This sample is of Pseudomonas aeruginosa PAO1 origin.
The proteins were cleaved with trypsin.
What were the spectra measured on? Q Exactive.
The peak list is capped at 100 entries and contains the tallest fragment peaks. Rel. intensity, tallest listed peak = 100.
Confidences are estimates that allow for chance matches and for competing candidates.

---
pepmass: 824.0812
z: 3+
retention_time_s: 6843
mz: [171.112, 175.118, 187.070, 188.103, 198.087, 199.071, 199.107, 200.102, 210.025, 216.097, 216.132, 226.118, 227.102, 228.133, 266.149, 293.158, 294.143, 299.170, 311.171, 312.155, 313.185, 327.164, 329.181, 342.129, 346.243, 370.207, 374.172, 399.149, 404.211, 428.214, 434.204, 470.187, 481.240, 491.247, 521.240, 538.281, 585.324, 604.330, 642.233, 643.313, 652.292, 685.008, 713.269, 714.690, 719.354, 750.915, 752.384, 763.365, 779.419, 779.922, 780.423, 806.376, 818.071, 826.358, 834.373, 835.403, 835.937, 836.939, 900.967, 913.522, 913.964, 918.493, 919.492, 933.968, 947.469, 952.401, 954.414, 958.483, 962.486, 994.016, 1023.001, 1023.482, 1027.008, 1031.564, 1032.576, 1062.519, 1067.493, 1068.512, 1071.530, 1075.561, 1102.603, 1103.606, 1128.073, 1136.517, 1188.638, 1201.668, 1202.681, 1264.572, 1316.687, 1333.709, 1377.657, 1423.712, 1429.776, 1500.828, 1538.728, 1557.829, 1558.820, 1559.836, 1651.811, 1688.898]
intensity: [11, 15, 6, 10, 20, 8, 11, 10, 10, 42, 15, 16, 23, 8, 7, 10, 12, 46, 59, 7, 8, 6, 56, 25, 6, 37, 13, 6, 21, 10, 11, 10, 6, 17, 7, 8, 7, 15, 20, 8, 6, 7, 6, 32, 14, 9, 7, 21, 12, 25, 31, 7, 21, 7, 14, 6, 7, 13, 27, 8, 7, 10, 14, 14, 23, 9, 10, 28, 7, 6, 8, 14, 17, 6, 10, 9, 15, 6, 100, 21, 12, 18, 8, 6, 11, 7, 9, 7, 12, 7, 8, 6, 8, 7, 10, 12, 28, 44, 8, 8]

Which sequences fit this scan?
QSLPEDGAGDALQIKLDDLSKGEA, near certain

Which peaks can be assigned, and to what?
187.070: internal DA
188.103: a2
198.087: b2-H2O
199.071: b2-NH3
199.107: internal PE-CO
216.097: b2
216.132: internal SK
227.102: internal PE
311.171: b3-H2O
312.155: b3-NH3
313.185: internal ALQ
329.181: b3
342.129: internal PED
399.149: internal PEDG
404.211: y4
428.214: internal DALQ
470.187: internal PEDGA
491.247: y5
538.281: y10++
604.330: y6
652.292: b6-H2O
714.690: y21+++
719.354: y7
750.915: y14++
752.384: y22+++
818.071: parent-H2O+++
834.373: y8
836.939: y16++
900.967: y18++
933.968: b18++
947.469: y9
952.401: b10-H2O
958.483: y19++
1023.001: y20++
1062.519: y21-H2O++
1071.530: y21++
1075.561: y10
1128.073: y22++
1136.517: b12-H2O
1188.638: y11
1264.572: b13-H2O
1316.687: y12
1377.657: b14-H2O
1429.776: y13
1500.828: y14
Probable co-eluting peptide: AVQAINALEPQMVALSDEQLKAK (3+, m/z 823.11): b2 171.112, b3 299.170, y3 346.243, b4 370.207, y8 918.493, y9 1031.564, y10 1102.603, y11 1201.668, y14 1557.829